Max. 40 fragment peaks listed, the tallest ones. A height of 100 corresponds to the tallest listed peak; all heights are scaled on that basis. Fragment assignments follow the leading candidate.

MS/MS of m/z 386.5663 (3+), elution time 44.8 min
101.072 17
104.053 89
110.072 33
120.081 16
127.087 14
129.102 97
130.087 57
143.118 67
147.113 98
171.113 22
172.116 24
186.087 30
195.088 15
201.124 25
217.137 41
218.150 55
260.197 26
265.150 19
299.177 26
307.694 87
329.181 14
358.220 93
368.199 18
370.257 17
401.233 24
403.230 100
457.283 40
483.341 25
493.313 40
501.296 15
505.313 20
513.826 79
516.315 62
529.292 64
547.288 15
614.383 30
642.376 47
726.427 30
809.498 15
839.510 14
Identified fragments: {"147.113": "y1", "218.150": "y2", "403.230": "y4", "516.315": "y5", "457.283": "y8(2+)", "513.826": "y9(2+)", "401.233": "b3", "529.292": "b4", "265.150": "b4(2+)", "642.376": "b5", "129.102": "y1-H2O", "130.087": "y1-NH3", "329.181": "y3-NH3", "505.313": "y9-NH3(2+)", "217.137": "a2", "501.296": "a4", "614.383": "a5", "143.118": "internal-LG-CO", "171.113": "internal-LG", "186.087": "internal-GQ", "101.072": "imm Q", "104.053": "imm M"}
Candidate: MLRQILGQAK - confident
Mods: none; Elemental formula: C50H92N16O13S; Theoretical neutral mass: 1156.6750 Da; Precursor mass error: +1.7 ppm; Explained intensity: 67%; Cleavages seen: 8 of 9; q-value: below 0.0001; Source protein: Cytochrome c oxidase subunit NDUFA4 (Ndufa4, Q62425); Protein positions: 1-10; Measured neutral mass: 1156.677 Da; Order not fixed by the main ion series: G7-Q8

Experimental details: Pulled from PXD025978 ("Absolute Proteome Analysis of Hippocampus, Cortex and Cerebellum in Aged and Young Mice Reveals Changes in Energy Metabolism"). The sample material stems from Mus musculus. The sample: strain: C57BL/10J; extract: SDS lysate, MED FASP LysC and trypsin digest. Protease for the digest: trypsin. Instrument: Q Exactive HF, HCD.